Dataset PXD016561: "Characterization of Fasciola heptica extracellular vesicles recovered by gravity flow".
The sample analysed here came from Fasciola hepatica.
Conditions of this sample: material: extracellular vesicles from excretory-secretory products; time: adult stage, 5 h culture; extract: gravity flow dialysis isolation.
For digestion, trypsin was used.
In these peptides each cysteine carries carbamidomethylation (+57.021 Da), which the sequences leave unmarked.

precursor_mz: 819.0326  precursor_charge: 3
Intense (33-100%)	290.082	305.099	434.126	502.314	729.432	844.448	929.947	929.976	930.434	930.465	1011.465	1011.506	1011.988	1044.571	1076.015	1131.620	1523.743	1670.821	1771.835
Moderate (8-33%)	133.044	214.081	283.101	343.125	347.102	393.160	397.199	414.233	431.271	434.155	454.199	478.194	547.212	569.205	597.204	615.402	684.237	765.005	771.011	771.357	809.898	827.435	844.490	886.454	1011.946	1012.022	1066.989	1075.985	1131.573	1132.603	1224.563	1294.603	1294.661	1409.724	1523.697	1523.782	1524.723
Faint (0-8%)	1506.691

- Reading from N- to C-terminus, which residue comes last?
  R, arginine.

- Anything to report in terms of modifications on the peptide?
  The answer is no.

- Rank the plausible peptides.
  SGCEYSTFNDYSSLDNLAQKR
Reliability: near certain

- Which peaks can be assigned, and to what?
  y3 +QKR (431.27), y4 +A (502.31), y5 +L (615.40), y6 +N (729.43), y7 +D (844.45), y9 +SL (1044.57), y10 +S (1131.62), y11 +Y (1294.66), y12 +D (1409.72), y13 +N (1523.74), y14 +F (1670.82), y15 +T (1771.84), y16++ +S (929.95), y17++ +Y (1011.47), y18++ +E (1076.02), y19+++ +C (771.01), b4 (434.13), b5 +Y (597.20), b6 +S (684.24), y7-NH3 (827.44), y13-NH3 (1506.69), y18-H2O++ (1066.99), a5 (569.21), int. CE (290.08), int. GCE (347.10), int. TFND (478.19), C(cam) immonium (133.04)